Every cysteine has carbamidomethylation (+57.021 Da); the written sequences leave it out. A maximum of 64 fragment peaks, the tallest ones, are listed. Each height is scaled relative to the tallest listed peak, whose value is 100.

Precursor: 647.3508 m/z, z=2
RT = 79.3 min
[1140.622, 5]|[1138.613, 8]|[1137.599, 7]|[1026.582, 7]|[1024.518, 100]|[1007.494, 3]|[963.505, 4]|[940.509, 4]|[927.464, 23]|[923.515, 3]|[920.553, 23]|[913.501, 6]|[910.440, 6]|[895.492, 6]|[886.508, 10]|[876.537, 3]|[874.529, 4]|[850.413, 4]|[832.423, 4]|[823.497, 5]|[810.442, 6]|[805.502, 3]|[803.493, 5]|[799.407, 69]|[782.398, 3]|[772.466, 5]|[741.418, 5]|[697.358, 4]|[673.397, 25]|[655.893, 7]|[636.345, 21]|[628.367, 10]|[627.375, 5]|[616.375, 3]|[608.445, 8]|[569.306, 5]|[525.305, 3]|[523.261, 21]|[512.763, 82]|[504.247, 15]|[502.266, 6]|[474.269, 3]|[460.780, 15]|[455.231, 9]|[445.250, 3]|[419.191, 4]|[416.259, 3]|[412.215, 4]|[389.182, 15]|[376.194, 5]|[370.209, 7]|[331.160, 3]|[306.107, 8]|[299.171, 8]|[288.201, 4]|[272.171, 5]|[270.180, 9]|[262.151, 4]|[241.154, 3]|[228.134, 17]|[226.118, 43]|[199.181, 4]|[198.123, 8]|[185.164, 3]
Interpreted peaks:
m/z 262.15: y2 +SR
m/z 376.19: y3 +N
m/z 523.26: y4 +F
m/z 636.35: y5 +I
m/z 799.41: y6 +Y
m/z 927.46: y7 +Q
m/z 1024.52: y8 +P
m/z 512.76: y8 2+
m/z 1137.60: y9 +L
m/z 569.31: y9 2+
m/z 270.18: b2 +[Carbamyl]-IL
m/z 910.44: y7-NH3
m/z 455.23: y7-H2O 2+
m/z 1007.49: y8-NH3
m/z 504.25: y8-NH3 2+
m/z 198.12: PQ-CO internal
m/z 226.12: PQ internal
m/z 389.18: PQY internal
m/z 502.27: LPQY internal
Proposed sequence: [Carbamyl]-ILPQYIFNSR
P(correct): 99%
Molecular formula: C60H92N16O16
Monoisotopic mass: 1292.6877 Da
Precursor error: -0.5 ppm
Bonds covered: 8 of 9
Source protein: Eukaryotic translation initiation factor 5B (EIF5B, O60841)
Organism: Homo sapiens
Neutral mass: 1292.687 Da
Residues the ladder does not order: S9-R10

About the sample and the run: Sample organism: Homo sapiens. Recorded for this sample: strain: BT-474; material: cultured breast cancer cells; extract: full proteome, hydrophilic strong anion exchange fractionation; fraction: 5. Protein digestion was performed with trypsin. The technique used to fragment the peptides was HCD.